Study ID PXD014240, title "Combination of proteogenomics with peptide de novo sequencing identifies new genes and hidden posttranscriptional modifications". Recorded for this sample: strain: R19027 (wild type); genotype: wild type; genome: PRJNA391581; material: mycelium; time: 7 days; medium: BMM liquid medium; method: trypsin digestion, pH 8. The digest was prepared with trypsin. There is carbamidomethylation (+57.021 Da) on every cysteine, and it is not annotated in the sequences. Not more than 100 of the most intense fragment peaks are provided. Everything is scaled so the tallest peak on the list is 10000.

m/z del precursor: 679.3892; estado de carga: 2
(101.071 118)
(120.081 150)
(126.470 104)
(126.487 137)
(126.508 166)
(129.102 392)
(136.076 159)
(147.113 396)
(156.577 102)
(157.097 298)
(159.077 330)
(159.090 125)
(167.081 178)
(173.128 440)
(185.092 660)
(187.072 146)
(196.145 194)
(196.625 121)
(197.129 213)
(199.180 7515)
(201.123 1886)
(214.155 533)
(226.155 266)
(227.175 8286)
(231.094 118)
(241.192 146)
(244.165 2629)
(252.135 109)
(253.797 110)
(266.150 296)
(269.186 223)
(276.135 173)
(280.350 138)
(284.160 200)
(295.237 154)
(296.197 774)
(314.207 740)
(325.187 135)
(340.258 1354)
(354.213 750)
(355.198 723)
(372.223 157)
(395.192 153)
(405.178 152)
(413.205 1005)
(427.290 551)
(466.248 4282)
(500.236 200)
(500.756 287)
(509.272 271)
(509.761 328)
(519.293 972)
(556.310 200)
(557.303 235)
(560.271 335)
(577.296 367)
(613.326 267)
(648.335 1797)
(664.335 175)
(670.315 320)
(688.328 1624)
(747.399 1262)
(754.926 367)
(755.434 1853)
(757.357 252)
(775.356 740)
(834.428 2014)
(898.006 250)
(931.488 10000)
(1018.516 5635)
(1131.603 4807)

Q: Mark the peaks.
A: y1+ at 147.113 | y2+ at 244.165 | y3+ at 372.223 | y4+ at 519.293 | y5+ at 648.335 | y6+ at 747.399 | y7+ at 834.428 | y8+ at 931.488 | y8++ at 466.248 | y9+ at 1018.516 | y9++ at 509.761 | y10+ at 1131.603 | b2+ at 227.175 | b3+ at 340.258 | b4+ at 427.290 | y1-H2O+ at 129.102 | y2-H2O+ at 226.155 | y3-H2O+ at 354.213 | y3-NH3+ at 355.198 | y9-H2O++ at 500.756 | y10-H2O++ at 557.303 | a2+ at 199.180 | internal-SP-CO at 157.097 | internal-SP-H2O at 167.081 | internal-LS-CO at 173.128 | internal-SP at 185.092 | internal-LS at 201.123 | internal-PSV-H2O at 266.150 | internal-FQ at 276.135 | internal-PSV at 284.160 | internal-LLS-H2O at 296.197 | internal-LLS at 314.207 | internal-EFQ at 405.178 | internal-PSVE at 413.205 | internal-PSVEF at 560.271 | internal-PSVEFQ at 688.328 | Q immonium at 101.071 | F immonium at 120.081

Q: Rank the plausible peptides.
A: LLLSPSVEFQPK 99%

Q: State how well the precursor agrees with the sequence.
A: Taking 679.3899 as the calculated m/z, the error equals -1.1 ppm.

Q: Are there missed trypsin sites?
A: No, none.

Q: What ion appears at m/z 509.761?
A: m/z 509.761 = y9++; the last 9 residues (SPSVEFQPK), charge 2+.

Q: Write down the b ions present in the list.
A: b2, b3 and b4.